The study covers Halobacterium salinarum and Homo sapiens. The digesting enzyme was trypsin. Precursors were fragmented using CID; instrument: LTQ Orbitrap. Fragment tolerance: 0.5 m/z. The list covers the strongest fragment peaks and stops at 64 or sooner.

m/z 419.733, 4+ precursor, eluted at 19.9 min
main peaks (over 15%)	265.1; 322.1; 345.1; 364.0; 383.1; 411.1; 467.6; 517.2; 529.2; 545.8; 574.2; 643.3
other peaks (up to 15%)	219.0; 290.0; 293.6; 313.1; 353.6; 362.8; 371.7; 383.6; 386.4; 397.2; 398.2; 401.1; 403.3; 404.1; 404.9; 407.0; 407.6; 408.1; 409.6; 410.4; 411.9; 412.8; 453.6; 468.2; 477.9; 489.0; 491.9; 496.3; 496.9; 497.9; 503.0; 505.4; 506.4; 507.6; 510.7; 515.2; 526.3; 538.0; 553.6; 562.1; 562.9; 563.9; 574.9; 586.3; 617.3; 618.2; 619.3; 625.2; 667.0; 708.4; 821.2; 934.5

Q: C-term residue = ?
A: K = lysine.

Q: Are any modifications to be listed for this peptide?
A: Nope.

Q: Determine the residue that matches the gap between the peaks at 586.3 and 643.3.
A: With a residue mass of 57.0, glycine (G) matches the gap of 57.0.

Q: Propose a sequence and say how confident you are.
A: RHEIDGILVGGPSPTK [0.99]

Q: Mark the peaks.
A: 265.1 [y5^2], 293.6 [y6^2], 322.1 [y7^2], 345.1 [y3], 371.7 [y8^2], 411.1 [b7^2], 467.6 [b8^2], 517.2 [b9^2], 529.2 [y5], 545.8 [b10^2], 574.2 [b11^2], 586.3 [y6], 625.2 [y7-18], 643.3 [y7], 708.4 [b6], 821.2 [b7], 934.5 [b8]